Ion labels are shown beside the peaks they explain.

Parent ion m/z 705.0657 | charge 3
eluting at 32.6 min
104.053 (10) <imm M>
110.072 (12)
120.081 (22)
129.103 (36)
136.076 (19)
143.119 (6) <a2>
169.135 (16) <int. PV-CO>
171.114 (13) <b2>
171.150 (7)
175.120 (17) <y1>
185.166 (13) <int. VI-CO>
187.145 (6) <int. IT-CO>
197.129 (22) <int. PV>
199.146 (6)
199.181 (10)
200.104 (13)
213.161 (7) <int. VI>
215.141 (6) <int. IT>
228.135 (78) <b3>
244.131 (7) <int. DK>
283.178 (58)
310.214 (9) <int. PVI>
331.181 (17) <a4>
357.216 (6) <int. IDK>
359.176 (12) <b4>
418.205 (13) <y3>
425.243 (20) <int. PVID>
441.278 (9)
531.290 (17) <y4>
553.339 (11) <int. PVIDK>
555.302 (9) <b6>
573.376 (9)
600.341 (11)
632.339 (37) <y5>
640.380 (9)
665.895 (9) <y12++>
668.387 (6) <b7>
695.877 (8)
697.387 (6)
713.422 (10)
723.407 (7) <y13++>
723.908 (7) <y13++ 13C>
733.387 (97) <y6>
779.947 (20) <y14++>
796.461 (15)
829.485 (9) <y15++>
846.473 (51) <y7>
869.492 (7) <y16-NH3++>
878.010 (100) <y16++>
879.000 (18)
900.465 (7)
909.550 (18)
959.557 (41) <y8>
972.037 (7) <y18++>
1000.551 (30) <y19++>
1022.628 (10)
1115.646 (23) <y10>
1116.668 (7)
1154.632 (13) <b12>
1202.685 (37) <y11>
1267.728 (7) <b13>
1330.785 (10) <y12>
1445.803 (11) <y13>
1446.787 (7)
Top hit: IGGMPVIDKSGVLITTINER
Chance of being right: 0.99
Theoretical neutral mass: 2112.1613 Da; Error: +6.6 ppm; Share of listed intensity explained: 72%; Bond coverage: 17 of 19; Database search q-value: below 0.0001; Protein match: CBS domain (MMP1252, Q6LXU5); Protein positions: 113-132; Species: Methanococcus maripaludis; Precursor neutral mass: 2112.175 Da

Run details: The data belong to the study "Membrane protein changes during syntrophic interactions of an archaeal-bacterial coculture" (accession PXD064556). Species listed for the study: Nitratidesulfovibrio vulgaris str. Hildenborough and Methanococcus maripaludis S2. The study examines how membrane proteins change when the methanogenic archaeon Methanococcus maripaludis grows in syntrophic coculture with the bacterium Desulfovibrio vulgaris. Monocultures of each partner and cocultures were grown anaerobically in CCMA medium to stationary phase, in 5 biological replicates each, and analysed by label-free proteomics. Sample details: material: whole cells; medium: CCMA medium, anaerobic, 37 °C; time: stationary phase. Peptides were generated by digestion with trypsin. Setup: Orbitrap Exploris 480, HCD.